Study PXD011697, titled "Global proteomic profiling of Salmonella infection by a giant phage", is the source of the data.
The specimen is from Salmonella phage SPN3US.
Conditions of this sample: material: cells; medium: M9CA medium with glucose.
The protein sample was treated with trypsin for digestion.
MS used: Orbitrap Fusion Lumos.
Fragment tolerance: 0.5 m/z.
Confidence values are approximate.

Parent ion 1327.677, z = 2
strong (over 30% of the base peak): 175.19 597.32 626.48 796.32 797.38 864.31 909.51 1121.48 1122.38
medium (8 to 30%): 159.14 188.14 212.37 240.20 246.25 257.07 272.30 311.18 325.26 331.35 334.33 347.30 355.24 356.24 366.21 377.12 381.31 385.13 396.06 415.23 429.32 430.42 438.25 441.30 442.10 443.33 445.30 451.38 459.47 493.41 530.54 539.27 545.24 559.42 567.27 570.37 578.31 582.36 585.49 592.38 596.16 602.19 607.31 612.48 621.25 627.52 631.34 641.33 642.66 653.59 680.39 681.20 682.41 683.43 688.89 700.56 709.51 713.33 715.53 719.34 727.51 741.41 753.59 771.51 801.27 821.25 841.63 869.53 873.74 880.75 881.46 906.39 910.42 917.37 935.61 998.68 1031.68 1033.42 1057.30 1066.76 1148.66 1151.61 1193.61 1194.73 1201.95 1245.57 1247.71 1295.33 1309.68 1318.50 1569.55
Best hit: AQ[Deamidated]C[Carbamidomethyl]LAHDLPDPLEPLEIDGALLPR
Posterior probability: 0.15
Other contenders: AQC[Carbamidomethyl]LAHDLPDPLEPLEIDGALLPR selected as M+1, probability 0.15
The 1 Da shift has two readings: isotope or deamidation.
Assignments under the best match:
- y1, 175.19
- y2, 272.30
- y3, 385.13
- y6, 626.48
- y7, 741.41
- y11, 1193.61
- b5, 545.24
- y6 isotope, 627.52
- y11 isotope, 1194.73